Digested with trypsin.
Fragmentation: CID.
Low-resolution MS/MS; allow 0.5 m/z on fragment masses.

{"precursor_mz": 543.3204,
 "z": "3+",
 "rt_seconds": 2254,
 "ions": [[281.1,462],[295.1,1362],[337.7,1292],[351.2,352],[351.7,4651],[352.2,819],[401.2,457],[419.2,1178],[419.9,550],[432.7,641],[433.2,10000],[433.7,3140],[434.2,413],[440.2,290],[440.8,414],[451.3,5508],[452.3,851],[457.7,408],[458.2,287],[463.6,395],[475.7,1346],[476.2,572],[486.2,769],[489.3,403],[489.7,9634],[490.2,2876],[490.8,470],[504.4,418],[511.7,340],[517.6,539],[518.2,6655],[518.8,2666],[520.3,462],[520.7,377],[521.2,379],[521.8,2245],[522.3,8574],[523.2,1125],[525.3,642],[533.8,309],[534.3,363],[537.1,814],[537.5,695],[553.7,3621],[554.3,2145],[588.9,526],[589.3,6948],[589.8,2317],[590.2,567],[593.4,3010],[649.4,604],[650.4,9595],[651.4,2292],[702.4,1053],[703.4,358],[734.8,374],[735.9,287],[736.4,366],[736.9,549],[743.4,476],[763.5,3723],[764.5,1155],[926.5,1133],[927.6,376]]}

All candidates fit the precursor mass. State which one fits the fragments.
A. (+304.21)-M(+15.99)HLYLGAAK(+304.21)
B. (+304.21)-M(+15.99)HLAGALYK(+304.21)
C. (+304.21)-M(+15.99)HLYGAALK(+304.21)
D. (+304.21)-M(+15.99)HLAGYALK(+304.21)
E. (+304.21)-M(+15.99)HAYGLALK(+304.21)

(A)

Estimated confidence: confident
Peak identities: 451.3 (y1 +K(+304.21)); 522.3 (y2 +A); 593.4 (y3 +A); 650.4 (y4 +G); 763.5 (y5 +L); 926.5 (y6 +Y); 520.3 (y7(2+) +L); 588.9 (y8(2+) +H); 295.1 (b2(2+) +(+304.21)-M(+15.99)H); 702.4 (b3 +L); 351.7 (b3(2+)); 433.2 (b4(2+) +Y); 489.7 (b5(2+) +L); 518.2 (b6(2+) +G); 553.7 (b7(2+) +A); 589.8 (b8(2+) +A); 504.4 (y2-H2O); 523.2 (y2 isotope); 651.4 (y4 isotope); 703.4 (b3 isotope); 764.5 (y5 isotope); 927.6 (y6 isotope)